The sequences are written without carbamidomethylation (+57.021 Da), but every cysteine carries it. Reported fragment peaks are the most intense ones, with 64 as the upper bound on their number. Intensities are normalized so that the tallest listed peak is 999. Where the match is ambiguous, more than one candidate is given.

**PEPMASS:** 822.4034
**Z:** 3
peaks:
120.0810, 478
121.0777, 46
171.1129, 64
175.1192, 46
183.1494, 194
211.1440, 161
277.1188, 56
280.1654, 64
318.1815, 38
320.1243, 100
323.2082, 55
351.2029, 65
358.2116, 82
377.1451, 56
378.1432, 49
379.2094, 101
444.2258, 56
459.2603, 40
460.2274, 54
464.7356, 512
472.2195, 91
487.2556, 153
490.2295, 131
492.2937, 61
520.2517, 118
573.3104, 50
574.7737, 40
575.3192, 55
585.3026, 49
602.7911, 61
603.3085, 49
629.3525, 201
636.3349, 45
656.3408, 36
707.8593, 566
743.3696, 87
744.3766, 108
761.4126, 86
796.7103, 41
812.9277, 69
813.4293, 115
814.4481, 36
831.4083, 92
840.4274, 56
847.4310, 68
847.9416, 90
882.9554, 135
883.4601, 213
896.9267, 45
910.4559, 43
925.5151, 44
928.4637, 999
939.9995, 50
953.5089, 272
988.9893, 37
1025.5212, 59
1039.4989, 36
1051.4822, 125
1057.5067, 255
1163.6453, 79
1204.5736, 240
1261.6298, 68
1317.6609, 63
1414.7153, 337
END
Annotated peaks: [(175.12, "y1 +R"), (379.21, "y3 +GF"), (492.29, "y4 +L"), (629.35, "y5 +H"), (744.38, "y6 +D"), (831.41, "y7 +S"), (928.46, "y8 +P"), (464.74, "y8 2+"), (1057.51, "y9 +E"), (1204.57, "y10 +F"), (602.79, "y10 2+"), (1317.66, "y11 +L"), (1414.72, "y12 +P"), (707.86, "y12 2+"), (812.93, "y14 2+ +PL"), (171.11, "b2 +LG"), (318.18, "b3 +F"), (490.23, "b5 +GD"), (603.31, "b6 +L"), (1051.48, "b10"), (1261.63, "b12 +PL"), (910.46, "y8-H2O"), (1039.50, "y9-H2O"), (520.25, "y9-H2O 2+"), (847.43, "y15-H3PO4 2+"), (882.96, "y16-H3PO4 2+"), (1025.52, "y19-H3PO4 2+"), (472.22, "b5-H2O"), (585.30, "b6-H2O"), (656.34, "b7-H2O"), (743.37, "b8-H3PO4"), (840.43, "b9-H3PO4"), (953.51, "b10-H3PO4"), (1163.65, "b12-H3PO4"), (575.32, "a6"), (183.15, "internal PL-CO"), (211.14, "internal PL"), (277.12, "internal FE"), (320.12, "internal FGD"), (358.21, "internal PLF"), (377.15, "internal GFGD"), (378.14, "internal S(ph)PL"), (487.26, "internal PLFE"), (120.08, "imm F"), (813.43, "y14 2+ 13C"), (847.94, "y15-H3PO4 2+ 13C"), (883.46, "y16-H3PO4 2+ 13C")]
Assignment: LGFGDLAS(ph)PLPLFEPSDHLGFR - 0.99
Elemental formula: C112H166N27O34P; Explained intensity: 89%; Bond coverage: 16 of 21; Protein: Protein CHROMATIN REMODELING 4 (CHR4, F4KBP5); Location: 1810-1831; Protein's organism: Arabidopsis thaliana

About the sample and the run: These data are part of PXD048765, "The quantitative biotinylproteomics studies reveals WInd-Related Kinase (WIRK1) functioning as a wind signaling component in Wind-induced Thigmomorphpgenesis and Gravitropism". The sample was sourced from Arabidopsis thaliana. Experimental condition: material: aerial parts; treatment: wind 4 m/s for 5 min; genotype: MKK1-TurboID transgenic. The data come from Orbitrap Fusion Lumos.